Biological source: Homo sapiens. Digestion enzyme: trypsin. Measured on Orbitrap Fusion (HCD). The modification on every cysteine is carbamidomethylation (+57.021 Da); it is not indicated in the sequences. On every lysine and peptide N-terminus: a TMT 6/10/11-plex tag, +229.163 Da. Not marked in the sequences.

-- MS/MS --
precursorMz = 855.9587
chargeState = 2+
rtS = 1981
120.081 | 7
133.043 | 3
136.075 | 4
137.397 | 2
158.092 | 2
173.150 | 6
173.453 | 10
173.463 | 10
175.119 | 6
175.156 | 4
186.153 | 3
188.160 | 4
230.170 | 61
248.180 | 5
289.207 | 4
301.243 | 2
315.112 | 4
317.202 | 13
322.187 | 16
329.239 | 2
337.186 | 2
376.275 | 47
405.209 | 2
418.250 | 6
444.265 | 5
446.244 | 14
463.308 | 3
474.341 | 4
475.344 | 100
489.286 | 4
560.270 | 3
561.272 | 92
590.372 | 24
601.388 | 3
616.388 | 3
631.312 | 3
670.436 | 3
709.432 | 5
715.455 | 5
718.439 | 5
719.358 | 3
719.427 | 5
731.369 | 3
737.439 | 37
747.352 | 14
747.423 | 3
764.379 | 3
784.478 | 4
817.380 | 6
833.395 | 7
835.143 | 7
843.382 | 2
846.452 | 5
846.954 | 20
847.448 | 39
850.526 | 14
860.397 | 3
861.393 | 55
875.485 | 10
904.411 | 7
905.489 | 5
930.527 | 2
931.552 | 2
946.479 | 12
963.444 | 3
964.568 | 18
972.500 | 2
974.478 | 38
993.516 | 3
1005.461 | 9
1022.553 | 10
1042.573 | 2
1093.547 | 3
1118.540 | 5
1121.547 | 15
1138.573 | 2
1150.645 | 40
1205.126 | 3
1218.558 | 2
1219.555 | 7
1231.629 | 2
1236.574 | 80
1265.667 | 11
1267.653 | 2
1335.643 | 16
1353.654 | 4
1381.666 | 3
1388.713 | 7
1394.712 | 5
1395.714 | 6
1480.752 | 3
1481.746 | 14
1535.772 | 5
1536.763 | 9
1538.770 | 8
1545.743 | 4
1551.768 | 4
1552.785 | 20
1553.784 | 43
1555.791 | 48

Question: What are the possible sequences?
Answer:
1) SEDWNIFDVK: firm, 99%

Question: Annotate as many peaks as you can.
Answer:
* 376.275 = y1+
* 475.344 = y2+
* 590.372 = y3+
* 737.439 = y4+
* 850.526 = y5+
* 964.568 = y6+
* 1150.645 = y7+
* 1265.667 = y8+
* 1394.712 = y9+
* 317.202 = b1+
* 446.244 = b2+
* 561.272 = b3+
* 747.352 = b4+
* 861.393 = b5+
* 974.478 = b6+
* 1121.547 = b7+
* 1236.574 = b8+
* 1335.643 = b9+
* 719.427 = y4-H2O+
* 843.382 = b5-H2O+
* 1218.558 = b8-H2O+
* 1219.555 = b8-NH3+
* 289.207 = a1+
* 418.250 = a2+
* 719.358 = a4+
* 833.395 = a5+
* 946.479 = a6+
* 1093.547 = a7+
* 846.954 = precursor-H2O++
* 847.448 = precursor-NH3++
* 120.081 = immonium F
* 230.170 = intact tag
* 1395.714 = y9+ isotope

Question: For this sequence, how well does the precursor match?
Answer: theoretical_mz=855.9588; error=-0.1 ppm.

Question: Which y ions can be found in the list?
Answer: y1, y2, y3, y4, y5, y6, y7, y8 and y9.

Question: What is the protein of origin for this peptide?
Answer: Ciliary-associated calcium-binding coiled-coil protein 1 (CABCOCO1, Q8IVU9), residues 51 to 60.

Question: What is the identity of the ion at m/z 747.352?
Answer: The m/z 747.352 peak is b4+, meaning the first 4 residues (SEDW), charge 1+.